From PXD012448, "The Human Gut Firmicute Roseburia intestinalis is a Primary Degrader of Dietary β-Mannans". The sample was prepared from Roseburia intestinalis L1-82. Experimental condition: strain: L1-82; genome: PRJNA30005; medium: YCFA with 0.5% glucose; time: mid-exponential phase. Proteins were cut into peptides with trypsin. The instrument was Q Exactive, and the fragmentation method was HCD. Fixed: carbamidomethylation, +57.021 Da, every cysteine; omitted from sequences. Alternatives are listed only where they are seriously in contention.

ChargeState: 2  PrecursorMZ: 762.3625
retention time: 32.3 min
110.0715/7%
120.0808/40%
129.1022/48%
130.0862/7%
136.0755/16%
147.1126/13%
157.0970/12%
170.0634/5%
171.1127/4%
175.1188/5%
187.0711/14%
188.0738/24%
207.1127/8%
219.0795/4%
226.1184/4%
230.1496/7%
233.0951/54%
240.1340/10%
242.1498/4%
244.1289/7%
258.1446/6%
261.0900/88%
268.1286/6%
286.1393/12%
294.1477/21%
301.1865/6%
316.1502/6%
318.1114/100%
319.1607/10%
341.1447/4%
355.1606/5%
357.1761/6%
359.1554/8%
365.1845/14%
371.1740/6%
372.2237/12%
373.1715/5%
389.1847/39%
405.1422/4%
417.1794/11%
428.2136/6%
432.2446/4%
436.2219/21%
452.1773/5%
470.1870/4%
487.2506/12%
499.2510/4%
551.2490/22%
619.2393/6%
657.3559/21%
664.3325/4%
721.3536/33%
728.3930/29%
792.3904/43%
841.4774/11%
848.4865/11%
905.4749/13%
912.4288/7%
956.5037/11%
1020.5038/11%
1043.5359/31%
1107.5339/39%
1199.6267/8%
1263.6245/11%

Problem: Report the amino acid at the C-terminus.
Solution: Residue: lysine (K).

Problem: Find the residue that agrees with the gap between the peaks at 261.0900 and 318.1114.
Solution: A residue mass of 57.0215, that of glycine (G), matches the observed gap of 57.0214.

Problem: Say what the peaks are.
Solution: 129.1022 [y(1)-H2O+], 130.0862 [y(1)-NH3+], 147.1126 [y(1)+], 157.0970 [int(GV)], 171.1127 [int(GI)], 187.0711 [int(EG)], 219.0795 [int(AM(ox))], 226.1184 [int(GVS-H2O)], 230.1496 [y(2)-CH4SO+], 233.0951 [a(2)+], 242.1498 [int(IAG)], 244.1289 [int(GVS)], 261.0900 [b(2)+], 268.1286 [int(EGV-H2O)], 286.1393 [int(EGV)], 294.1477 [y(2)+], 301.1865 [y(3)-CH4SO+], 316.1502 [int(SDI)], 318.1114 [b(3)+], 357.1761 [int(DIAG)], 359.1554 [int(GVSD)], 365.1845 [y(3)+], 372.2237 [y(4)-CH4SO+], 373.1715 [int(EGVS)], 389.1847 [a(4)+], 405.1422 [int(DAAM(ox))], 417.1794 [b(4)+], 436.2219 [y(4)+], 487.2506 [y(5)-CH4SO+], 551.2490 [y(5)+], 619.2393 [b(6)+], 657.3559 [y(7)-CH4SO+], 664.3325 [y(6)+], 721.3536 [y(7)+], 728.3930 [y(8)-CH4SO+], 792.3904 [y(8)+], 841.4774 [y(9)-CH4SO+], 905.4749 [y(9)+], 956.5037 [y(10)-CH4SO+], 1020.5038 [y(10)+], 1043.5359 [y(11)-CH4SO+], 1107.5339 [y(11)+], 1199.6267 [y(13)-CH4SO+], 1263.6245 [y(13)+]

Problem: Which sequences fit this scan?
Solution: MEGVSDIAGIDAAM(ox)K 99%

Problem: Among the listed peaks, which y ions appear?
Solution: y1, y2, y3, y4, y5, y6, y7, y8, y9, y10, y11 and y13.

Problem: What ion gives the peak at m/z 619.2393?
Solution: The ion b(6)+ gives the peak at m/z 619.2393; it corresponds to the first 6 residues (MEGVSD), charge 1+.

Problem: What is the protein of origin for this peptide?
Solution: 3-hydroxybutyryl-CoA dehydrogenase (hbd, A0AAQ2UA55), residues 201 to 215 (shared; other genes: 1).

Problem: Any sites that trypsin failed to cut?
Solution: Zero missed sites.